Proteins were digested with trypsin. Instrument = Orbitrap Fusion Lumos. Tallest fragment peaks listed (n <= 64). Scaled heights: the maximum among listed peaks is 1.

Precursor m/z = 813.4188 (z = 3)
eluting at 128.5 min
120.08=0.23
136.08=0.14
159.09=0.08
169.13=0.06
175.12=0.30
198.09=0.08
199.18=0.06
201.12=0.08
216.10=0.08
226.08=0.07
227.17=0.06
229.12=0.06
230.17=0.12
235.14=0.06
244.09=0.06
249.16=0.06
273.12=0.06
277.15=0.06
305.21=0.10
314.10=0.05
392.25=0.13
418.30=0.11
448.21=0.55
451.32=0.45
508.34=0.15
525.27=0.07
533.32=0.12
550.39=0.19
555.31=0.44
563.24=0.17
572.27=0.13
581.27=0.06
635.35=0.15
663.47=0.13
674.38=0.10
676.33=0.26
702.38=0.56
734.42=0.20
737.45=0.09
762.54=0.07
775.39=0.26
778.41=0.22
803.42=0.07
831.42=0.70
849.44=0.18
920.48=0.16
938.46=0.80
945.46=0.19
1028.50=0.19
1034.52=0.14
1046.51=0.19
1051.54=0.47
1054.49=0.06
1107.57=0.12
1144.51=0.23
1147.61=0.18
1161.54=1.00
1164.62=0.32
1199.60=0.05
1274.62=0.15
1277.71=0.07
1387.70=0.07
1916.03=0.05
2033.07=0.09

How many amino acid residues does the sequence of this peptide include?
Residues: 18.

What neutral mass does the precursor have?
2437.235 Da, from (m/z − 1.00728) × 3.

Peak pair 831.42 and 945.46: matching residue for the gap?
Measured gap 114.04 versus residue mass 114.04: a match to asparagine (N).

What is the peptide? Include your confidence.
1. [TMTpro]-SYFENTDILIYVIDSADR | 99%

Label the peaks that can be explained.
imm(F) = 120.08; imm(Y) = 136.08; y_1 = 175.12; internal-IL-CO = 199.18; internal-DI-CO = 201.12; y_4-NH3^2 = 216.10; internal-EN-H2O = 226.08; internal-IL = 227.17; internal-DI = 229.12; internal-EN = 244.09; internal-IY-CO = 249.16; y_2-NH3 = 273.12; internal-IY = 277.15; cleaved tag = 305.21; b_1 = 392.25; y_4 = 448.21; b_2 = 555.31; y_5 = 563.24; a_3 = 674.38; y_6 = 676.33; b_3 = 702.38; y_7 = 775.39; a_4 = 803.42; b_4 = 831.42; y_8 = 938.46; b_5 = 945.46; b_6-H2O = 1028.50; b_6 = 1046.51; y_9 = 1051.54; b_7-NH3 = 1144.51; y_10-NH3 = 1147.61; b_7 = 1161.54; y_10 = 1164.62; b_8 = 1274.62; y_11 = 1277.71; b_9 = 1387.70

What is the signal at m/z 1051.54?
Peak m/z 1051.54 -> y_9: the last 9 residues (IYVIDSADR), charge 1+.

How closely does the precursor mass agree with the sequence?
From the calculated m/z, 813.4185, an error of +0.3 ppm follows.

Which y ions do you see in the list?
y1, y4, y5, y6, y7, y8, y9, y10 and y11.

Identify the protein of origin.
ADP-ribosylation factor-like protein 3 (Arl3, Q9WUL7), residues 80 to 97.